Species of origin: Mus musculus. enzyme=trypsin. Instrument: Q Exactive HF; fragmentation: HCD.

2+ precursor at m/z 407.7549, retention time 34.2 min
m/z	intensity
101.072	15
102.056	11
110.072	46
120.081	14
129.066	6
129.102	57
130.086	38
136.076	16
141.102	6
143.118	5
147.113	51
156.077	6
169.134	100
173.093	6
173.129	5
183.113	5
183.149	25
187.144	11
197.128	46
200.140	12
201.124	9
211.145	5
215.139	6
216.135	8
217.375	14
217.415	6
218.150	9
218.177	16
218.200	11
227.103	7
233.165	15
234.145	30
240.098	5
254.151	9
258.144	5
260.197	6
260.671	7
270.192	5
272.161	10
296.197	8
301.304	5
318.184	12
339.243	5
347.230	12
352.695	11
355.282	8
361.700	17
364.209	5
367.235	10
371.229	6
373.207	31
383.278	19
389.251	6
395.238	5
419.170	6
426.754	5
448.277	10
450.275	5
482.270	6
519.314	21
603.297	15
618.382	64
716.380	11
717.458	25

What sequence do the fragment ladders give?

The precursor m/z of 407.7549 at charge 2+ translates to a neutral mass of 813.495 Da.

The y ions, taken from the C-terminus, build up from water plus a proton (19.018):
y1 147.113: +128.095 = K
y2 234.145: +87.032 = S
y3 347.230: +113.085 = L/I
y4 448.277: +101.047 = T
y5 519.314: +71.037 = A
y6 618.382: +99.068 = V
y7 717.458: +99.076 = V
Going from the last y ion to the whole peptide (MH+): 97.04 = P

b ladder, read from the N-terminal end, beginning with a proton (1.007):
b2 197.128: +196.121 = possibly P + V
b3 296.197: +99.069 = V
b4 367.235: +71.038 = A

Spectrum assigned to PVVATISK (calc. 813.496 Da). Telling L from I takes more than these masses.

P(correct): 99%
Interpreted peaks: y1-H2O = 129.102, y1-NH3 = 130.086, y1 = 147.113, a2 = 169.134, int AT = 173.093, int IS-CO = 173.129, int IS-H2O = 183.113, int TI-CO = 187.144, b2 = 197.128, int IS = 201.124, int TI = 215.139, y2-H2O = 216.135, y2 = 234.145, int VAT-H2O = 254.151, int VAT = 272.161, b3 = 296.197, y3 = 347.230, b4 = 367.235, int VVAT = 371.229, int ATIS = 373.207, y4 = 448.277, b5-H2O = 450.275, y5 = 519.314, y6 = 618.382, y7 = 717.458